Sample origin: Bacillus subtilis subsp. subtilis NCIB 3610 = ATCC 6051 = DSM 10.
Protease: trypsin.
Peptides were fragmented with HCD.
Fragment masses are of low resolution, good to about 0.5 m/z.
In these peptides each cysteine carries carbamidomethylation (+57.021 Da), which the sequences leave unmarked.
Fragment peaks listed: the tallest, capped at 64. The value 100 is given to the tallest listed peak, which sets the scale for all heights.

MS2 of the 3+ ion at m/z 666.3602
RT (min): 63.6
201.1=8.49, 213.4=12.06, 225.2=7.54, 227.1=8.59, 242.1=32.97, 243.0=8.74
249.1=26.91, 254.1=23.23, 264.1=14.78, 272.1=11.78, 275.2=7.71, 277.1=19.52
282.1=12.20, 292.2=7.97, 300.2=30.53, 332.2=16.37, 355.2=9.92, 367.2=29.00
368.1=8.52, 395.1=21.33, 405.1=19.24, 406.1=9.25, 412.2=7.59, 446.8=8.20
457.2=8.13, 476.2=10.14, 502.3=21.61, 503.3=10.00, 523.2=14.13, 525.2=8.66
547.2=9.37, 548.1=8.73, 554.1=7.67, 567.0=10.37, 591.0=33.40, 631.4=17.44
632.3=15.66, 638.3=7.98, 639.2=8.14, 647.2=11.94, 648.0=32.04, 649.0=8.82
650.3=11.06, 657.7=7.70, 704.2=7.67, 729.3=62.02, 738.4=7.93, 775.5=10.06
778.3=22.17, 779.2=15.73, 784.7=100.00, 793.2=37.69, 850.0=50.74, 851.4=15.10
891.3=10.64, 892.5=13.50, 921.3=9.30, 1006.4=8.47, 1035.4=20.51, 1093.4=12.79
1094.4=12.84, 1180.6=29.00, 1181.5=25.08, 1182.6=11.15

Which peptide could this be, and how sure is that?
EGIIQYLSSDLFEGIGKK (0.99)

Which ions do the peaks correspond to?
y13 2+ 729.3
y14 2+ 793.2
y11 2+ 591.0
b3 300.2
y11 1180.6
y11 isotope 1181.5
y7 778.3
y5 502.3
b4-H2O 395.1
y6 631.4
y3 332.2
b3-H2O 282.1
a3 272.1
y10 2+ 547.2
y9 1006.4
y12-H2O 2+ 638.3
y2 275.2
b10 2+ 554.1
b6 704.2

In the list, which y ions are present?
y2, y3, y5, y6, y7, y9, y10, y11, y13 and y14.

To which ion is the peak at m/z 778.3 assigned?
The annotation at m/z 778.3 is y7, which stands for the last 7 residues (FEGIGKK), charge 1+.

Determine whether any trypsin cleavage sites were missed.
The count is 1, after K17.